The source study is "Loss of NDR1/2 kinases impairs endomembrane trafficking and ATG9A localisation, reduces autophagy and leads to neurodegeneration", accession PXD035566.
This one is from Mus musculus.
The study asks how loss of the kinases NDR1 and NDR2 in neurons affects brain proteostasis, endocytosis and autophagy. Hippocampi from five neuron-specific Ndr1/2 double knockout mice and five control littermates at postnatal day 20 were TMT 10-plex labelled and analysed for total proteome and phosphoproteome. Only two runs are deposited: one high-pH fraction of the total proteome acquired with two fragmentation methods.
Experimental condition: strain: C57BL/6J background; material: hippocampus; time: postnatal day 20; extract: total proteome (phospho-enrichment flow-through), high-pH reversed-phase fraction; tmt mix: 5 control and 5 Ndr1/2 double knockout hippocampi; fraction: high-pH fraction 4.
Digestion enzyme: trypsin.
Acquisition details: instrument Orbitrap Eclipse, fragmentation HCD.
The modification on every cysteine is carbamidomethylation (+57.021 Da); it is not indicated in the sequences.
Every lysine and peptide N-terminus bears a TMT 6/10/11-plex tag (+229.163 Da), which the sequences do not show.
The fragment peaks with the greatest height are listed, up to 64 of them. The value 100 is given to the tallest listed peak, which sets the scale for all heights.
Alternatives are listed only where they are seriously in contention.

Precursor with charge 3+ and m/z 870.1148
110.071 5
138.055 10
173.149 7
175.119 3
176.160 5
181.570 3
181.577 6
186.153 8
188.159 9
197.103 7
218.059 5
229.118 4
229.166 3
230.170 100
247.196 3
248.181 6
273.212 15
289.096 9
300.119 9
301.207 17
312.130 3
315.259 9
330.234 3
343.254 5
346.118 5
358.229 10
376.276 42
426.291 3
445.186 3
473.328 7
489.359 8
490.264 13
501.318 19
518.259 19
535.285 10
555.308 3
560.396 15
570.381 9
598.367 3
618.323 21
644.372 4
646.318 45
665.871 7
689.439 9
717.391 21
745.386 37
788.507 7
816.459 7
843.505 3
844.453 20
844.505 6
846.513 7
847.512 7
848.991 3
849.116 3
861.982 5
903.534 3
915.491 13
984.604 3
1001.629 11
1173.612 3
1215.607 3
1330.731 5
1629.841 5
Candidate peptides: {"AGCQVVAPSDM(+15.99)MDGRVEAIK": "about even", "AGCQVVAPSDMM(+15.99)DGRVEAIK": "about even"}
Positional isomers that this scan does not fully resolve.
From protein: Delta-aminolevulinic acid dehydratase (Alad, P10518)
Precursor neutral mass: 2607.323 Da
Ion assignments, assuming the first:
whole tag	230.170
b4	646.318
y1	376.276
b5	745.386
a4	618.323
a5	717.391
b6	844.453
y7++	501.318
b3	518.259
b1	301.207
y3	560.396
a1	273.212
a3	490.264
b7	915.491
y7	1001.629
b2	358.229
PSD internal	300.119
y4	689.439
CQ internal	289.096
y2	489.359
a6	816.459
y5	788.507
GCQ internal	346.118
GC internal	218.059
y13-CH4SO	1629.841
y10-CH4SO	1330.731
VE internal	229.118
y7-NH3	984.604
GCQV internal	445.186
a2	330.234